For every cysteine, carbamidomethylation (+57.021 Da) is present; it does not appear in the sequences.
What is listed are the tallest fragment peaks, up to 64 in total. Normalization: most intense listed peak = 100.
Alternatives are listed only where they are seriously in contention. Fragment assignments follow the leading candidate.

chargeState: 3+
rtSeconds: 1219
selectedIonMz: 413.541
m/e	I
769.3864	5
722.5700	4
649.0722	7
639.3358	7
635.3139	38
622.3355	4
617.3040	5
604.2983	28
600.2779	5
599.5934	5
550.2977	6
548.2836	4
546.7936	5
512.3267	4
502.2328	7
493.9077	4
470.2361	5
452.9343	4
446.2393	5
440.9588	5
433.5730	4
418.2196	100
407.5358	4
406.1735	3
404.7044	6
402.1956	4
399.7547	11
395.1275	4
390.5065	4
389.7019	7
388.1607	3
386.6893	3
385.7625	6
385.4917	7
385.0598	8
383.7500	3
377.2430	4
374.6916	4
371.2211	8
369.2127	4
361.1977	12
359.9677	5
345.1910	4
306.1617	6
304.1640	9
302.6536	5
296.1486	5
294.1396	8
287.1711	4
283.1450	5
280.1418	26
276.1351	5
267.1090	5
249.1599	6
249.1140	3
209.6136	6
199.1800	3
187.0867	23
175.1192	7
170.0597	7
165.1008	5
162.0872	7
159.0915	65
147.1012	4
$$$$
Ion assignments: imm. W (159.09); y1 (175.12); y3^2 (209.61); y4-NH3^2 (294.14); y4^2 (302.65); y2 (361.20); b6-H2O^2 (402.20); precursor-H2O^3 (407.54); y3 (418.22); b4-H2O (470.24); y4 (604.30); b5-H2O (617.30); b5 (635.31)
Candidate: TK[+114.0429]SGFWGWR
ID confidence: confident, 98%
Modifications: a diglycine remnant of ubiquitin on K2 | Calculated mass: 1237.5992 Da | Share of listed intensity explained: 49% | Protein match: Ankyrin repeat domain-containing protein 13A (ANKRD13A, Q8IZ07) | Residues: 246-254 | Protein's organism: Homo sapiens | Neutral mass: 1237.601 Da | Residues whose order the peaks leave open: T1-F5

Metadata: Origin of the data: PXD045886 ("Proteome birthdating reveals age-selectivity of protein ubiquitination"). Source organism: Homo sapiens. The study develops proteome birthdating, which barcodes proteins by their time of synthesis with NeuCode isotopic lysine labels, to measure turnover and the age distribution of ubiquitinated proteins in human cells. These two runs are vehicle (DMSO) treated replicates. Conditions of this sample: treatment: vehicle (DMSO). Protein cleavage by trypsin. The spectra come from Orbitrap Fusion Lumos, and fragmentation was by HCD.